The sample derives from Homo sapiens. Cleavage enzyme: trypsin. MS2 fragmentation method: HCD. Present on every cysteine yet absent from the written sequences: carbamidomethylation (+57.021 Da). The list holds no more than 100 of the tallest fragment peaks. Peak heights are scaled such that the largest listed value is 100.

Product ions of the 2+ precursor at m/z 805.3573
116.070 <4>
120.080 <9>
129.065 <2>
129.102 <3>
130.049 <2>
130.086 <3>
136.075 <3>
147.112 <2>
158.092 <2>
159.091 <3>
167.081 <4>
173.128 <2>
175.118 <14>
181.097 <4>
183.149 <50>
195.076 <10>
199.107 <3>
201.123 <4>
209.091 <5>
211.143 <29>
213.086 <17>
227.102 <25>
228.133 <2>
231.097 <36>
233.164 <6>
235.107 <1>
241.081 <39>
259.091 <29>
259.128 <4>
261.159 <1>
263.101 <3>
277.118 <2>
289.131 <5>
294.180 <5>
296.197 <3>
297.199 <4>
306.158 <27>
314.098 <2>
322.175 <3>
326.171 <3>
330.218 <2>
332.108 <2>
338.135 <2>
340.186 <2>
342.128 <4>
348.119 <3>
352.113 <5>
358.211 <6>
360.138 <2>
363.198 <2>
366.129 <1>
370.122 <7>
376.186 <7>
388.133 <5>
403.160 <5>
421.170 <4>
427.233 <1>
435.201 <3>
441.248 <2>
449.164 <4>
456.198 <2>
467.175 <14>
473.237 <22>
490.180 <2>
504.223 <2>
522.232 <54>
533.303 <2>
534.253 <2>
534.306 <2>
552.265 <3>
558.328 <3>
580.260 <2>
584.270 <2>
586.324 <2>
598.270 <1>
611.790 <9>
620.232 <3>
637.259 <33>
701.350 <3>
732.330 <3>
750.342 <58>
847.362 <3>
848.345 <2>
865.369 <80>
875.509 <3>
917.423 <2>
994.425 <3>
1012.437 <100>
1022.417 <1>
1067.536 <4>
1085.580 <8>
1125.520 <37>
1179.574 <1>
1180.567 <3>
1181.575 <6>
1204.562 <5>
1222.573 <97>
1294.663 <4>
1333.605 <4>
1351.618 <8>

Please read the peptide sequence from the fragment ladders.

Precursor m/z 805.3573, charge 2+, neutral mass 1608.700 Da.

y series | from C-terminus | start H2O + H+ (19.018):
y1 175.118: +156.100 = R
y2 306.158: +131.040 = M
y3 435.201: +129.043 = E
y4 522.232: +87.031 = S
y5 637.259: +115.027 = D
y6 750.342: +113.083 = L/I
y7 865.369: +115.027 = D
y8 1012.437: +147.068 = F
y9 1125.520: +113.083 = L/I
y10 1222.573: +97.053 = P
y11 1351.618: +129.045 = E
What remains between the final y ion and the whole peptide (MH+)? 258.09 = possibly E + E

b-ion series, N-terminus onward, starting at 1.007 (a proton):
b2 259.091: +258.084 = possibly E + E
b3 388.133: +129.042 = E
b5 598.270: +210.137 = a mass that would fit L/I + P

That gives <258.084>EPLFDLDSEMR; these steps do not settle the rest. L = Leu or Ile.

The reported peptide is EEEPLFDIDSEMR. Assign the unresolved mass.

The gap of 258.084 is EE, calculated 258.085.
Calculated mass 1608.698 Da; observed 1608.700 Da.

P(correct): 0.99
Fragment matches:
120.080 Imm-F
158.092 y1-NH3+
175.118 y1+
183.149 internal PL-CO
199.107 internal EP-CO
209.091 internal EP-H2O
211.143 internal PL
227.102 internal EP
231.097 a2+
233.164 internal LF-CO
235.107 internal FD-CO
241.081 b2-H2O+
259.091 b2+
261.159 internal LF
263.101 internal FD
289.131 y2-NH3+
306.158 y2+
314.098 internal DSE-H2O
322.175 internal EPL-H2O
332.108 internal DSE
340.186 internal EPL
348.119 internal SEM
358.211 internal PLF
360.138 a3+
370.122 b3-H2O+
376.186 internal LFD
388.133 b3+
435.201 y3+
467.175 b4-H2O+
473.237 internal PLFD
504.223 y4-H2O+
522.232 y4+
580.260 b5-H2O+
586.324 internal PLFDI
598.270 b5+
611.790 y10++
620.232 y5-NH3+
637.259 y5+
701.350 internal PLFDID
732.330 y6-H2O+
750.342 y6+
847.362 y7-H2O+
848.345 y7-NH3+
865.369 y7+
994.425 y8-H2O+
1012.437 y8+
1125.520 y9+
1204.562 y10-H2O+
1222.573 y10+
1333.605 y11-H2O+
1351.618 y11+